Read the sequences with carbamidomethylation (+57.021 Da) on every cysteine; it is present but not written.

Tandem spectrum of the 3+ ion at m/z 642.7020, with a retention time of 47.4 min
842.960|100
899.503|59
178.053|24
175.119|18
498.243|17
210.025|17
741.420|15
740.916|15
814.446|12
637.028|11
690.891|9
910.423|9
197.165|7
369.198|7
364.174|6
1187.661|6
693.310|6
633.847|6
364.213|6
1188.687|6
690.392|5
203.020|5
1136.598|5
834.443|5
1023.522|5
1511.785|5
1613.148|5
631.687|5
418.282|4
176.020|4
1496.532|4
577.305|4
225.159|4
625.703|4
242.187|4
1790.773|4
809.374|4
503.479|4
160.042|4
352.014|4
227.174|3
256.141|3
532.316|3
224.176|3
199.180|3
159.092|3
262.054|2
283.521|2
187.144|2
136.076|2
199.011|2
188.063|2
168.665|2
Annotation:
175.119,y1
369.198,y3
498.243,y4
577.305,y10++
633.847,y11++
690.392,y12++
740.916,y13++
814.446,y14++
842.960,y15++
899.503,y16++
242.187,b2
834.443,y15-NH3++
224.176,b2-H2O
225.159,b2-NH3
637.028,precursor-NH3+++
199.180,II-CO internal
227.174,II internal
690.891,y12++ iso1
741.420,y13++ iso1
Rank 1: KLGFTIILLTGRDEGHR [confident]
Chemical formula: C86H144N26O24 | Mass error: -0.3 ppm | Share of listed intensity explained: 63% | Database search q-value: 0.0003 | Measured neutral mass: 1925.084 Da

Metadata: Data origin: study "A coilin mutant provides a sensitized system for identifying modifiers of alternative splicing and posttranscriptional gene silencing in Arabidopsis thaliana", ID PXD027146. Taxon: Arabidopsis thaliana. Experimental condition: strain: Col-0; material: seedlings; time: 2 weeks old. The sample was digested using trypsin. Acquisition details: instrument Q Exactive, fragmentation HCD.